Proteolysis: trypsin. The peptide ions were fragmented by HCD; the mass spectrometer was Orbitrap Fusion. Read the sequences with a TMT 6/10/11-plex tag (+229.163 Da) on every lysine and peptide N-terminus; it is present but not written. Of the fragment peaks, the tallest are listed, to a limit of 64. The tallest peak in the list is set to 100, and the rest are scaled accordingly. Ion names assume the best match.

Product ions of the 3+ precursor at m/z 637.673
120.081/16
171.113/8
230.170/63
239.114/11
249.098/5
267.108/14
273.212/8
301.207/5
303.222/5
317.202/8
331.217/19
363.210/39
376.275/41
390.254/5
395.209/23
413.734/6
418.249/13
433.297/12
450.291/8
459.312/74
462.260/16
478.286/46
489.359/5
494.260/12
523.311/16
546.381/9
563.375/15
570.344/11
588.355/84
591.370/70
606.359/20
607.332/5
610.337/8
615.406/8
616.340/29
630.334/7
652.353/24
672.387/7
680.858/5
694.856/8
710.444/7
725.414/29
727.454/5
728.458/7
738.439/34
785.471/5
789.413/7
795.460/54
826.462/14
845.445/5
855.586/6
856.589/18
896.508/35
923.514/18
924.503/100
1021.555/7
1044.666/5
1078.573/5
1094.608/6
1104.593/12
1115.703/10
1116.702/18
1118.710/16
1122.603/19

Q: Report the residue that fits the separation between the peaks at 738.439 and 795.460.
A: The gap comes to 57.021. The residue that fits is glycine (G), residue mass 57.021.

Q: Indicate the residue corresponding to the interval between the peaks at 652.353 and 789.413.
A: A gap of 137.060 fits histidine (H), residue mass 137.059.

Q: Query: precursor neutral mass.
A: Subtract 1.00728 from the m/z and multiply the result by 3: 1909.997 Da.

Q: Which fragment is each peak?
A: 376.275 = y1 | 523.311 = y2 | 652.353 = y3 | 789.413 = y4 | 395.209 = y4^2+ | 494.260 = y6^2+ | 331.217 = b1 | 478.286 = b2 | 591.370 = b3 | 738.439 = b4 | 795.460 = b5 | 924.503 = b6 | 1021.555 = b7 | 1122.603 = b8 | 630.334 = b9^2+ | 694.856 = b10^2+ | 459.312 = y2-64 | 588.355 = y3-64 | 725.414 = y4-64 | 363.210 = y4-64^2+ | 826.462 = y5-64 | 923.514 = y6-64 | 462.260 = y6-64^2+ | 1104.593 = b8-18 | 303.222 = a1 | 450.291 = a2 | 563.375 = a3 | 710.444 = a4 | 896.508 = a6 | 1094.608 = a8 | 616.340 = precursor-64^3+ | 239.114 = int TH | 249.098 = int HE-18 | 267.108 = int HE | 120.081 = imm F | 230.170 = intact tag

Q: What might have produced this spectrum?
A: TFIFGEPTHEM(+15.99)K (prob. 99%)

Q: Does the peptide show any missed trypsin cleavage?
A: None present.

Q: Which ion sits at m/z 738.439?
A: m/z 738.439 is b4: the first 4 residues (TFIF), charge 1+.

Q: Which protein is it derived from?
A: RE14195p (Dmel\CG6225, Q9VG44), residues 472 to 483.

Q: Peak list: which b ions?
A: b1, b2, b3, b4, b5, b6, b7, b8, b9 and b10.